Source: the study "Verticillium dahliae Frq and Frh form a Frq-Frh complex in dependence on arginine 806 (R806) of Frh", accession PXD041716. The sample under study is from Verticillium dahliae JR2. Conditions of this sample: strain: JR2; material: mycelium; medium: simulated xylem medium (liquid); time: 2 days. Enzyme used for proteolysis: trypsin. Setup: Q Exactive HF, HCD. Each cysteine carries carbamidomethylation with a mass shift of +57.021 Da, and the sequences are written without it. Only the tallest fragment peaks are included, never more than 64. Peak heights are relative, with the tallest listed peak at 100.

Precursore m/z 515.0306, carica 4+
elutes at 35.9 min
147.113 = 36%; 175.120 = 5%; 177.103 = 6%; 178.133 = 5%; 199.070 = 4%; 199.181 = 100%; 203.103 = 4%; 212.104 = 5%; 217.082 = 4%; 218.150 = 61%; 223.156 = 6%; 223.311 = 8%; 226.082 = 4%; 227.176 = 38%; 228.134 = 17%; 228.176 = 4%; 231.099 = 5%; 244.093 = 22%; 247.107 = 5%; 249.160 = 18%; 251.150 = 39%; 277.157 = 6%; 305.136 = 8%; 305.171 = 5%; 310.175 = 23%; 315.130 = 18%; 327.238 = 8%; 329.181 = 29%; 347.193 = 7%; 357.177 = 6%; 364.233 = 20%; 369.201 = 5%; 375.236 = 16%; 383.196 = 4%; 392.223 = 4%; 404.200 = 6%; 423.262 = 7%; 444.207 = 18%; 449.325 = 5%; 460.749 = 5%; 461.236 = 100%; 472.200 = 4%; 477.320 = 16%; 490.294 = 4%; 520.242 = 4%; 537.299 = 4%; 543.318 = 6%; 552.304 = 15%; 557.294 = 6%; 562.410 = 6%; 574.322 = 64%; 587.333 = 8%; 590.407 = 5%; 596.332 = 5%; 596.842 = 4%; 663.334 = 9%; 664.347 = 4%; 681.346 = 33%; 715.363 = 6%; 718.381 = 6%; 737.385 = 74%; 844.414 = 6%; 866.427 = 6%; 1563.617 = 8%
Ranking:
1) IILHLKDEQTEYLNEAK (0.99)
Molecular formula: C92H149N23O30; Error: +4.5 ppm; Share of listed intensity explained: 75%; Bond coverage: 10 of 16; Residues whose order the peaks leave open: L3-H4, K6-T10
Fragment ions: 147.11 y1 +K, 218.15 y2 +A, 347.19 y3 +E, 461.24 y4 +N, 574.32 y5 +L, 737.39 y6 +Y, 866.43 y7 +E, 227.18 b2 +II, 477.32 b4 +LH, 590.41 b5 +L, 329.18 y3-H2O, 444.21 y4-NH3, 557.29 y5-NH3, 537.30 b9-NH3++, 587.33 b10-H2O++, 199.18 a2, 449.33 a4, 562.41 a5, 203.10 int TE-CO, 223.16 int LH-CO, 226.08 int NE-H2O, 228.13 int LN, 231.10 int TE, 244.09 int NE, 249.16 int YL-CO, 251.15 int LH, 277.16 int YL, 315.13 int NEA, 357.18 int LNE, 364.23 int ILH, 520.24 int EYLN